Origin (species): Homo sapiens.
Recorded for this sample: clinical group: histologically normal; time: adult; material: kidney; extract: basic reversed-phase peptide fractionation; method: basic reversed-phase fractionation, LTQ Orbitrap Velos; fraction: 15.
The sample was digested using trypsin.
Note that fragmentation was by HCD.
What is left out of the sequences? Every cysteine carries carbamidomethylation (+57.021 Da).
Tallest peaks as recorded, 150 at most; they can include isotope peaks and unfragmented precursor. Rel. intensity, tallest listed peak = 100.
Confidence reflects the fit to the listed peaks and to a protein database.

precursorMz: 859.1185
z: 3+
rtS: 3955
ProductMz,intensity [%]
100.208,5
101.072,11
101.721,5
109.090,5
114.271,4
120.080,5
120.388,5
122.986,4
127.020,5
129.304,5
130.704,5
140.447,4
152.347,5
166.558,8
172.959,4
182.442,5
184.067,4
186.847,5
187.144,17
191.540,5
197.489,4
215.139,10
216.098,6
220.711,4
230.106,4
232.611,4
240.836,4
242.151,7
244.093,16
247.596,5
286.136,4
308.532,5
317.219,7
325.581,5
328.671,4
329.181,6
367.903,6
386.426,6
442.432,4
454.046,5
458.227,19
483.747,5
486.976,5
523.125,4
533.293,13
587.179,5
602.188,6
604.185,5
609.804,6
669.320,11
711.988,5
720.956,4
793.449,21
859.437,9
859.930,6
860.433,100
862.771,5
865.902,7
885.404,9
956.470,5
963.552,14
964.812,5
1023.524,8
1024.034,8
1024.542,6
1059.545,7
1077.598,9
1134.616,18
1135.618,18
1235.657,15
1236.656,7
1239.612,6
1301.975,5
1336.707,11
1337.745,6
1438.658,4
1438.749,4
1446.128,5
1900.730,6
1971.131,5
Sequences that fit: {"TLNQ(deam)PDSQLQLTTGNGLFLSEGLK": "favoured, 80%", "TLNQPDSQ(deam)LQLTTGNGLFLSEGLK": "outside chance, 10%", "TLN(deam)QPDSQLQLTTGNGLFLSEGLK": "outside chance, 5%"}
Localization is not certain.
Organism: Homo sapiens
Observed mass: 2574.334 Da
Peak identities, taking the likeliest candidate:
ion	m/z
y3	317.219
y5	533.293
y7	793.449
y9	963.552
y10	1077.598
y11	1134.616
y12	1235.657
y13	1336.707
y20++	1059.545
b2	215.139
b3	329.181
b4	458.227
b8	885.404
b11	1239.612
a2	187.144
int. PDSQLQ	669.320
imm Q	101.072
imm F	120.080
y11 M+1	1135.618
y12 M+1	1236.656